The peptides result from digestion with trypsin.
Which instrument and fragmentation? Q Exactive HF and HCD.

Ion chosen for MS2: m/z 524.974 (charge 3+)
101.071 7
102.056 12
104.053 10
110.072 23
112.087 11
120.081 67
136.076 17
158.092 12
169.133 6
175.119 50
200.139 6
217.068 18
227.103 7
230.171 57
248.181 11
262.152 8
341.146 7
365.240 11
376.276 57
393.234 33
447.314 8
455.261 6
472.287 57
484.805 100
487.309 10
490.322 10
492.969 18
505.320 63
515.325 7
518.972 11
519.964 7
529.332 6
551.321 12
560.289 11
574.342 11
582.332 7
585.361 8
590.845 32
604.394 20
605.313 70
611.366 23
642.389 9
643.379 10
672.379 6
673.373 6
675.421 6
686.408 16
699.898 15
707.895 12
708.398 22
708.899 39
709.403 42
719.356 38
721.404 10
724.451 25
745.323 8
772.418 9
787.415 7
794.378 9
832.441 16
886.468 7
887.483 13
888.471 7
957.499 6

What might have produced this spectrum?
(tmt)-YPDNLLRPLSR, probability 0.99

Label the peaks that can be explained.
mz,ion
112.087,Imm-R-NH3
136.076,Imm-Y
158.092,y1-NH3+
175.119,y1+
230.171,tag ion
262.152,y2+
365.240,a1+
393.234,b1+
455.261,y4-NH3+
472.287,y4+
484.805,y8++
518.972,precursor-H2O+++
551.321,b7++
582.332,y10-NH3++
590.845,y10++
605.313,b3+
611.366,y5-NH3+
699.898,b10++
709.403,internal PDNLLR
719.356,b4+
724.451,y6-NH3+
832.441,b5+